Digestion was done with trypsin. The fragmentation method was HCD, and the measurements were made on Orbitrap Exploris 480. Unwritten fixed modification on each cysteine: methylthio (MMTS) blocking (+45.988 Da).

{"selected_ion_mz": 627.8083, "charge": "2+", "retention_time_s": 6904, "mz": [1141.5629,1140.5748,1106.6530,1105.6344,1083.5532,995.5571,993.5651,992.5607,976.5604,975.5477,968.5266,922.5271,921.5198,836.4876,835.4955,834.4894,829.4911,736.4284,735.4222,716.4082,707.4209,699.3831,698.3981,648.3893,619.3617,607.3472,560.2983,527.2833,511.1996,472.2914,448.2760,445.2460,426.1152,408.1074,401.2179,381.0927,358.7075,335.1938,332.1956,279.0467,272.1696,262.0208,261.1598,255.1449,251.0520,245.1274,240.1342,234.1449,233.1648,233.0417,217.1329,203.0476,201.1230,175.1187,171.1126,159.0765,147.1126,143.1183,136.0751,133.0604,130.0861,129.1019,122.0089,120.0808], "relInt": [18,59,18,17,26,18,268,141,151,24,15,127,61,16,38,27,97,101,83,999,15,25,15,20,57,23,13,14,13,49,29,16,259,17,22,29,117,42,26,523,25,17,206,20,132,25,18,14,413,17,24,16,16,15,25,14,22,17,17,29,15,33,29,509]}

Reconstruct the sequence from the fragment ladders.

The precursor has m/z 627.8083 and charge 2+, which gives a neutral mass of 1253.602 Da.

y fragments, read from the C-terminus, starting with one water and one proton (19.018):
y1 175.1187: +156.1009 = R
y2 272.1696: +97.0509 = P
y4 472.2914: +200.1218 = possibly L/I + S, or T + V
y5 619.3617: +147.0703 = F
y6 716.4082: +97.0465 = P
y7 829.4911: +113.0829 = L/I
y8 976.5604: +147.0693 = F
Spacing between the final y ion and MH+: 278.05 = possibly C(+45.99) + E

b ladder as read from the N-terminus, with a proton (1.007) as the base:
b2 279.0467: +278.0394 = possibly C(+45.99) + E
b3 426.1152: +147.0685 = F

Partial sequence: <gap 278.0394>FLPF<gap 200.1218>PR. Leu and Ile weigh the same, so both are written L.

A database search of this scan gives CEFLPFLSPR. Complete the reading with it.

C(mmts)E weighs 278.039, for the gap of 278.0394.
LS weighs 200.116, for the gap of 200.1218.
The peptide's calculated mass is 1253.594 Da.

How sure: almost certain
Peak labels: y1 at 175.12 | y2 at 272.17 | y4 at 472.29 | y5 at 619.36 | y6 at 716.41 | y6(2+) at 358.71 | y7 at 829.49 | y8 at 976.56 | b2 at 279.05 | b3 at 426.12 | y2-17 at 255.14 | y6-18 at 698.40 | y6-17 at 699.38 | b3-18 at 408.11 | a1 at 122.01 | a2 at 251.05 | int LS at 201.12 | int PF-28 at 217.13 | int PF at 245.13 | int PFLS at 445.25 | imm(F) at 120.08
Probable co-eluting peptide: FLASVSTVLTSK, charge 2, m/z 626.86; its peaks: y1 at 147.11 | y2 at 234.14 | b2 at 261.16 | b3 at 332.20 | y3 at 335.19 | y4 at 448.28 | y6 at 648.39 | y7 at 735.42 | y8 at 834.49 | y9 at 921.52 | y10 at 992.56